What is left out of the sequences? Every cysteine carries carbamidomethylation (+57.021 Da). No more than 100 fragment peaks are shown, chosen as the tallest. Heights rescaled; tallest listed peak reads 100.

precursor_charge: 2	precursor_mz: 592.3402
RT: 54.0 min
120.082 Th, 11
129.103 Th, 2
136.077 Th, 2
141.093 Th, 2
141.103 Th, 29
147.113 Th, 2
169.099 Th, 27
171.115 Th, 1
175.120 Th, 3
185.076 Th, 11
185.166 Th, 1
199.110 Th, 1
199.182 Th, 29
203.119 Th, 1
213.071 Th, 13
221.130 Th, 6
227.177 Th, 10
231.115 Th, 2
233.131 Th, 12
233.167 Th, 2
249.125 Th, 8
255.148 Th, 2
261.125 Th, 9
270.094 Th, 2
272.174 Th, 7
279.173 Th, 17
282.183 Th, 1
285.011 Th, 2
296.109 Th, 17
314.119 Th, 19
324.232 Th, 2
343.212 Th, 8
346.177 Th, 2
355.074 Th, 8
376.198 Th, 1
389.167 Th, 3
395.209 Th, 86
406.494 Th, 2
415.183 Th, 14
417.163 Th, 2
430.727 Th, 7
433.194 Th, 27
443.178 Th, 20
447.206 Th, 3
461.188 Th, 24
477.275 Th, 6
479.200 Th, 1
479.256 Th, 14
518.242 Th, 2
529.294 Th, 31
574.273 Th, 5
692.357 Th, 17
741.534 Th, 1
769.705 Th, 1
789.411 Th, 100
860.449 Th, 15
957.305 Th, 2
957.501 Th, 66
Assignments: y_1+ +R = 175.120 | y_2+ +P = 272.174 | y_3+ +A = 343.212 | y_4+ +W = 529.294 | y_5+ +Y = 692.357 | y_6+ +P = 789.411 | y_6++ = 395.209 | y_7+ +A = 860.449 | y_7++ = 430.727 | y_8+ +P = 957.501 | y_8++ = 479.256 | b_2+ +LL = 227.177 | b_3+ +P = 324.232 | y_2-NH3+ = 255.148 | a_2+ = 199.182 | int(PA-CO) = 141.103 | int(PA) = 169.099 | int(PY-CO) = 233.131 | int(PY) = 261.125 | int(LPA) = 282.183 | int(PYW) = 447.206 | int(APYW) = 518.242 | Imm-Y = 136.077
Leading candidate: LLPAPYWAPR
Reliability: 99%
Chemical formula: C59H86N14O12
Monoisotopic mass: 1182.6550 Da
Precursor mass error: +9.2 ppm
Intensity explained: 67%
Backbone bonds with an ion: 8 of 9
Organism: Homo sapiens
Observed mass: 1182.666 Da
Order not shown by the fragments: none

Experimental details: The analysed material came from Homo sapiens. MS/MS fragmentation: HCD.